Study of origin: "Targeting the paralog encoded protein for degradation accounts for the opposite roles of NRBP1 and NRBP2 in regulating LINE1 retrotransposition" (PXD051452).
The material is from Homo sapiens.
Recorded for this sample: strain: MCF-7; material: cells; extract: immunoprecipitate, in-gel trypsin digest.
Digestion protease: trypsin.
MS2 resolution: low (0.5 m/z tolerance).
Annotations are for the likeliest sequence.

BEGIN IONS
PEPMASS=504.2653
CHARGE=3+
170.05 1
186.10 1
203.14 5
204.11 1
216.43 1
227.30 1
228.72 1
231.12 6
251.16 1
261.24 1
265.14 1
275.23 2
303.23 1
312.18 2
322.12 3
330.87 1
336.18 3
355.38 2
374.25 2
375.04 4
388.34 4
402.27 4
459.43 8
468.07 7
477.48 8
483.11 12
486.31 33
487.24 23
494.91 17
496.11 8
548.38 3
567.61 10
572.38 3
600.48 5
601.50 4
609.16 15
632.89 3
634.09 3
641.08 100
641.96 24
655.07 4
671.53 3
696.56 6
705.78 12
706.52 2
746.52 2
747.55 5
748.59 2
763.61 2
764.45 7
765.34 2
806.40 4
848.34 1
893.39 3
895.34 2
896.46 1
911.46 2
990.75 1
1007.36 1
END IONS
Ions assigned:
mz,ion
275.23,y2
388.34,y3
600.48,y5
747.55,y6
567.61,y9 2+
641.08,y10 2+
705.78,y11 2+
231.12,b2
764.45,b6
911.46,b7
893.39,b7-H2O
203.14,a2
748.59,y6 isotope
765.34,b6 isotope
Match: TEM[Oxidation]E[Methyl]NEFVLIKK
How sure: moderate, 80%
Other contenders: TEM[Oxidation]ENE[Methyl]FVLIKK, very low, 10%
Too few site-determining ions to place the modification firmly.
Protein: Keratin, type II cytoskeletal 8 (KRT8, P05787)
Protein positions: 187-198
Taxon: Homo sapiens
Precursor neutral mass: 1509.774 Da